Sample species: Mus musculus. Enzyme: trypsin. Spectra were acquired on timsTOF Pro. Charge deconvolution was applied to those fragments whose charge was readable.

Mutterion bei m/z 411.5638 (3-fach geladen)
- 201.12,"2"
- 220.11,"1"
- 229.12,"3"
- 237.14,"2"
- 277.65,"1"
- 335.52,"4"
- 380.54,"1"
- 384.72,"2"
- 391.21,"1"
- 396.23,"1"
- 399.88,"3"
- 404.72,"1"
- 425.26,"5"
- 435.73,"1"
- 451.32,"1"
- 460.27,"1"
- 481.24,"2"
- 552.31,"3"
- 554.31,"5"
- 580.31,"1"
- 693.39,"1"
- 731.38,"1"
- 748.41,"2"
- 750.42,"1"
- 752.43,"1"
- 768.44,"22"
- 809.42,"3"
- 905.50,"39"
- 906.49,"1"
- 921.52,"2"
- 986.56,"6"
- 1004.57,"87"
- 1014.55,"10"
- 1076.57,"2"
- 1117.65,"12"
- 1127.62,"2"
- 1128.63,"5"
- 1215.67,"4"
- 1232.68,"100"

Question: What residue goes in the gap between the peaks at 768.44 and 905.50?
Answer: The gap is 137.06, which matches histidine (H), residue mass 137.06.

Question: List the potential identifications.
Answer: DIVHK(+86.04)ELHR
Probability correct: 0.90
Not ruled out: none

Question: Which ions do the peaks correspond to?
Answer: 425.26 y3+ | 554.31 y4+ | 768.44 y5+ | 384.72 y5++ | 905.50 y6+ | 1004.57 y7+ | 1117.65 y8+ | 229.12 b2+ | 404.72 b6++ | 750.42 y5-H2O+ | 986.56 y7-H2O+ | 201.12 a2+ | 1232.68 precursor+ | 237.14 VH internal | 481.24 HK(+86.04)E internal